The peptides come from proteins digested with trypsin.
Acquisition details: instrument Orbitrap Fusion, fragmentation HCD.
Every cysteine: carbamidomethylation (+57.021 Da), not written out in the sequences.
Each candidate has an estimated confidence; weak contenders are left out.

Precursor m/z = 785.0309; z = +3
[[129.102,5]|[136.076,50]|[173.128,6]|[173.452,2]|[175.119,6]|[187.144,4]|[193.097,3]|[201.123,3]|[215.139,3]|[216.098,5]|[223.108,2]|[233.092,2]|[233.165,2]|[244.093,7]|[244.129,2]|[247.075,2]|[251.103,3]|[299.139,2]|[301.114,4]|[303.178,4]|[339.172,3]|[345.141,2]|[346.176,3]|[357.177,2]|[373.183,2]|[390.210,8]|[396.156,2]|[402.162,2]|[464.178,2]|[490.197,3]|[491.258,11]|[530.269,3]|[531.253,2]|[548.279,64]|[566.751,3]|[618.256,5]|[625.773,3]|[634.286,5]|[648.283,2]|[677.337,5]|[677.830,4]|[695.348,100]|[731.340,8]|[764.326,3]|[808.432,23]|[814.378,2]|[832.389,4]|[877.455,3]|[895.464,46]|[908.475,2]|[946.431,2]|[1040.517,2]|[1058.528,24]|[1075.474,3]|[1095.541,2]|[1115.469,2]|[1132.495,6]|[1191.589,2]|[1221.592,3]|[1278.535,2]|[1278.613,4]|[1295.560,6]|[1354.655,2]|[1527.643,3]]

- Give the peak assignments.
  y1: 175.119
y3: 303.178
y4: 390.210
y5: 491.258
y6: 548.279
y7: 695.348
y8: 808.432
y9: 895.464
y10: 1058.528
y11: 1221.592
y12: 1278.613
b2: 247.075
b4: 490.197
b5: 618.256
b6: 731.340
b7: 832.389
b8: 946.431
b9: 1075.474
b10: 1132.495
b10^2+: 566.751
b11: 1295.560
b11^2+: 648.283
y4-NH3: 373.183
y6-H2O: 530.269
y6-NH3: 531.253
y7-H2O: 677.337
y7-H2O^2+: 339.172
y9-H2O: 877.455
y10-H2O: 1040.517
b7-H2O: 814.378
b10-NH3: 1115.469
b11-NH3: 1278.535
b13-H2O: 1527.643
b13-H2O^2+: 764.326
internal SI-CO: 173.128
internal LT-CO: 187.144
internal SI: 201.123
internal LT: 215.139
internal TN: 216.098
internal YS-CO: 223.108
internal YS-H2O: 233.092
internal DQ: 244.093
internal DK: 244.129
internal YS: 251.103
internal NEG: 301.114
internal TNE: 345.141
internal DQL: 357.177
internal TNEG: 402.162
internal NEGY: 464.178
Y immonium: 136.076

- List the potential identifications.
  #1 MDKDQLTNEGYYSIFGTSGAR, near certain, 99%

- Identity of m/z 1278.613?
  The peak at m/z 1278.613 is assigned to y12, which represents the last 12 residues (GYYSIFGTSGAR), charge 1+.

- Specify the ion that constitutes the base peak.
  m/z 695.348 is y7: the last 7 residues (FGTSGAR), charge 1+.